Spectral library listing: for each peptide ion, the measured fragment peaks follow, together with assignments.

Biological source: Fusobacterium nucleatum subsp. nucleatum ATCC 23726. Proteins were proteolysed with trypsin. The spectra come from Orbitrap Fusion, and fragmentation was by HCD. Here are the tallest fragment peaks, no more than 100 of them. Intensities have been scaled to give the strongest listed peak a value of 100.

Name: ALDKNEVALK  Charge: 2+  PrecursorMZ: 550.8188
104.0530 21
110.0714 8
120.0810 5
129.1024 92 y1-H2O
130.0864 43 y1-NH3
136.0758 25
145.0973 25
147.1130 72 y1
157.1338 100 a2
171.1132 3 int. VA
173.0923 35
173.4480 4
173.4581 5
175.1192 22
181.0975 4
185.1288 32 b2
186.1240 10
199.1809 12
201.1061 8
201.1238 4 int. LD-CO
204.1347 7
207.1130 7
209.0924 5
212.1033 10
226.1191 26
229.1010 4
229.1188 6 int. LD
233.1289 25
241.1555 7
242.1870 6 y2-H2O
244.0934 12 int. NE
244.1298 17 int. DK
260.1975 32 y2
261.1241 9
286.1768 17
300.1559 11 b3
303.2033 5
311.1721 12
331.2347 24 y3
332.1613 6
343.1619 18 int. NEV
363.1910 5
371.7093 7
392.1649 8
392.7330 7 y7-NH3 2+
401.2462 14 y7 2+
407.2554 4
414.1996 16 int. NEVA
428.2522 4 b4
430.3033 15 y4
444.2212 8
453.2138 4
454.2315 4
458.7599 20 y8 2+
463.7970 4
471.2575 5 int. LDKN
484.7123 4
487.2155 6 int. DKNE
496.2885 6
497.2758 4
508.2195 8
514.2994 38
515.3021 39 y9 2+
524.2838 8 b5-H2O
525.2681 7 b5-NH3
542.2958 15 b5
559.3462 10 y5
569.2589 4
573.2640 10
586.2845 9
609.3751 4
610.3738 5
637.2623 7
640.2970 7
644.3013 32
654.3105 5 b6-NH3
655.3808 5 y6-H2O
656.3665 4 y6-NH3
657.3214 10
671.3377 25 b6
673.3893 39 y6
699.4167 19
700.4194 27
708.2999 28
725.3787 5
752.3953 4 b7-H2O
753.3798 7 b7-NH3
770.4058 24 b7
801.4841 19 y7
807.3649 33
812.4999 10
813.5035 19
824.4126 5 b8-NH3
841.4433 17 b8
871.3625 17
899.4923 4 y8-NH3
904.4167 18
916.5115 49 y8
926.5876 4
968.4136 5
Match confidence: 0.99

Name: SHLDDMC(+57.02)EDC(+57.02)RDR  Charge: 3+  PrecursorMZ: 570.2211
143.1180 7
147.1130 5
152.0820 9
166.0613 10
167.0930 13
171.1131 3
173.1287 10
173.4495 3
175.1192 30 y1
179.0930 8
180.0770 4
190.0615 3
195.0880 10
197.1036 23 a2
201.1237 11 int. LD-CO
207.0882 7 b2-H2O
207.1132 56
208.0720 25
219.0803 3
223.1558 8 int. HL-CO
225.0986 100 b2
226.1190 4
229.1187 10 int. LD
231.0615 3 int. DD
235.1082 46
235.1194 4
243.1458 6
244.1297 3
251.1508 6 int. HL
261.1563 11
290.1467 7 y2
303.6431 52 y4 2+
320.1723 4 b3-H2O
328.1147 4
330.1780 5
332.1936 13
338.1830 12 b3
342.2142 3
344.1459 17 int. LDD
346.1253 3
361.1570 8 y5 2+
405.1081 4 int. C(+57.02)ED
417.1632 4 y6-NH3 2+
432.1671 5 int. DC(+57.02)R
450.1774 3
453.2119 3 b4
456.2831 3
457.1576 3
457.2419 4
461.2365 4
471.2569 5
475.2635 7
481.2059 3 int. HLDD
484.2773 3
497.1802 3 y7-NH3 2+
505.6936 6 y7 2+
525.7091 3
528.1943 3
541.2109 15 y12 3+
541.8784 10
546.2465 3
552.5393 5
553.2997 3
562.2881 18
568.2371 7 b5
588.2685 3 y4-H2O
589.2527 9 y4-NH3
606.2792 7 y4
620.2166 4 y9-NH3 2+
622.2590 3
628.7280 38 y9 2+
645.2749 3
659.3491 13
677.3117 25
677.7308 5 y10-NH3 2+
686.2414 42 y10 2+
697.2791 3
704.2795 10 y5-NH3
733.7772 3 y11-H2O 2+
734.2729 4 y11-NH3 2+
742.7834 92 y11 2+
788.3434 9
806.3541 37
815.3116 3
833.3228 12 y6-NH3
876.4067 3
878.5591 3
905.4224 40
950.3468 4
967.3076 3
976.4597 17
993.3525 13 y7-NH3
1082.3378 3
1124.3934 3 y8-NH3
1197.3647 3
1215.3729 3
1239.4232 3 y9-NH3
1310.4445 6
1328.4567 4
1354.4470 3 y10-NH3
Match confidence: 0.99

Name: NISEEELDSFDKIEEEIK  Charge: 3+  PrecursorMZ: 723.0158
157.1338 12
171.0766 2
173.1287 11 int. IS-CO
173.4490 3
175.1192 3
183.1131 18 int. IS-H2O
185.1287 10
189.0873 10 int. SE-CO
191.1182 4
197.1287 3
199.0719 3 int. SE-H2O
199.1809 4
200.1035 4
200.1397 100 a2
201.1237 6 int. IS
211.1081 3 b2-NH3
215.1395 5 int. EL-CO
216.1346 2 int. DK-CO
217.0823 20 int. SE
219.1131 4
228.1347 16 b2
229.1186 4 int. LD
231.0980 3 int. EE-CO
241.0824 8 int. EE-H2O
242.0777 3
243.1346 4 int. EL
244.1297 3 int. DK
256.1298 3
256.1662 5
258.1454 3
259.0930 18 int. EE
260.1974 15 y2
270.1454 3
286.1404 8
312.1557 3
315.1672 2 b3
328.1146 3 int. SEE-H2O
340.1514 3
346.1252 13 int. SEE
354.1667 3 int. EEL-H2O
370.1253 4 int. EEE-H2O
371.2299 6 y3-H2O
372.1775 4 int. EEL
388.1363 5 int. EEE
388.2203 4
389.2405 2 y3
457.1579 3
469.1936 4
475.1682 12 int. SEEE
476.2479 3
500.2732 3 y4-H2O
501.2203 4 int. EEEL
501.3046 3
518.2833 6 y4
588.2524 3
598.2368 3
619.3206 6 y10 2+
629.3150 4 y5-H2O
647.3239 12 y5
676.8333 4 y11 2+
704.3392 3
706.3417 4
733.3763 3 y12 2+
733.8772 4 y12 2+ M+1
742.4001 3 y6-H2O
744.3905 3
760.4101 9 y6
789.3990 3
797.8959 3 y13 2+
855.4221 3
862.4182 4 y14 2+
873.4316 7
888.5054 10 y7
932.4691 4
936.4645 3
961.4506 2 y16-H2O 2+
964.4263 2
970.4561 11 y16 2+
973.4884 3
978.4421 3
986.5160 5
1003.5319 9 y8
1037.5164 3
1045.5533 3
1047.5751 3
1077.5084 2
1093.4708 3
1146.5364 3
1149.5746 3
1150.5978 6 y9
1206.5524 6
1237.6322 12 y10
1264.6044 5
1292.6024 2
1293.5951 5
1334.6525 3 y11-H2O
1335.6365 8 y11-NH3
1352.6589 15 y11
1465.7413 6 y12
1680.7115 2
Match confidence: 0.99

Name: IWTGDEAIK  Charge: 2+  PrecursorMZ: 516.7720
113.1075 7
120.0810 4
129.1025 22 y1-H2O
130.0654 24
130.0865 9 y1-NH3
132.0811 12
136.0759 2
141.1025 100
147.1131 24 y1
157.1339 3
158.0929 4
159.0768 6
159.0921 38 imm W
170.0604 4
171.1132 2
172.0721 4
173.0561 4
173.4499 3
175.1194 12
183.1133 4
183.1497 2
185.1653 4
187.0718 4
187.0871 20
201.0876 8
201.1240 38
215.1148 5
215.1397 3
227.1550 7
229.1190 10
242.1872 3 y2-H2O
245.0776 5
255.1479 2
256.0937 5 int. TGD-H2O
260.1978 22 y2
271.1086 2
272.1766 47 a2
274.1043 16 int. TGD
284.0887 4 int. GDE-H2O
288.1356 3
300.1716 16 b2
301.1154 2
302.0992 6 int. GDE
316.1150 17 int. DEA
331.2351 18 y3
340.1151 5
344.1214 3
351.2042 3
355.1259 2
357.1416 3
373.1368 16 int. GDEA
375.1524 2
385.1368 11
386.6970 3
403.1474 10 int. TGDE
426.1638 3
428.1786 3
429.1633 5
438.1635 5
442.2677 5 y4-H2O
442.7126 5
446.1898 5
451.7185 4 y8-NH3 2+
456.1743 21
457.2536 3
458.2261 2
460.2785 17 y4
473.3098 3
474.1849 38
484.1692 3
486.2212 3
499.3084 5
513.1966 3
519.2722 4
542.2490 4
559.2747 6
569.2589 5
575.3063 5 y5
587.2692 9
587.3532 2
588.3538 3
604.3231 5
615.2439 2
626.2812 4
632.3286 20 y6
642.2543 3
660.2650 4
702.3813 4
703.3802 7
715.3652 4 y7-H2O
731.4264 3
733.3756 79 y7
743.3603 4
755.3397 3 b7-H2O
767.3613 3
772.3864 5
802.4506 6
806.4429 4
901.4438 5 y8-H2O
919.4554 20 y8
Match confidence: 0.99

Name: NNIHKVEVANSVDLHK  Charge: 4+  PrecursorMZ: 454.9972
147.1129 24 y1
156.0769 23
157.0609 8
159.0766 10
159.1130 16
166.0612 11
167.0452 13
173.4480 8
173.4576 8
175.1193 6
183.1130 16
184.0719 24
186.0875 13
191.1181 33
195.0403 9
199.1318 8 y3 2+
200.1396 12
201.1236 24
202.0824 9
211.1077 7
212.0668 18 b2-NH3
212.1034 6
217.1372 7
219.1131 8
223.1555 8
226.1553 7
229.0933 35 b2
229.1186 16
234.1243 13
244.1659 17
248.1506 8
251.1507 41
253.1663 32
262.1404 7
266.1615 58 y2-H2O
269.1613 6
270.1929 20
283.1772 6
284.1721 77 y2
326.1464 7
341.1459 7
342.1775 10 b3
348.1670 23
359.1946 7
366.1776 50 int. DLH
371.1677 31
371.2406 21
372.2613 7
384.1885 14
397.2561 34 y3
399.2355 38
412.2670 6
423.5117 6
428.2621 100
439.2300 20
451.2451 8 a4
462.2099 6 b4-NH3
465.2460 6 int. VDLH
477.2462 6
479.2376 12 b4
489.2796 12
494.2725 19 y4-H2O
499.2243 8
503.2767 10 b9 2+
508.2297 10
512.2833 93 y4
514.7638 12
533.2733 6
552.2811 6
556.7380 7
565.7437 9
572.2786 14
590.3065 8 b5-NH3
593.3412 10 y5-H2O
600.2534 13
609.2593 26
611.3517 19 y5
618.3214 14
629.7910 20
646.3555 9
652.7761 6
664.7994 7
672.2812 6
673.3066 40
681.2863 8
698.3843 20 y6
716.8221 6
717.3917 8
728.3398 7
731.3846 7
745.3342 8
746.3497 12
778.4194 6
795.4035 6 y7-NH3
812.4265 14 y7
818.4175 6 b7-NH3
835.4427 13 b7
866.4377 10 y8-NH3
874.4454 21
883.4626 10 y8
Match confidence: 0.99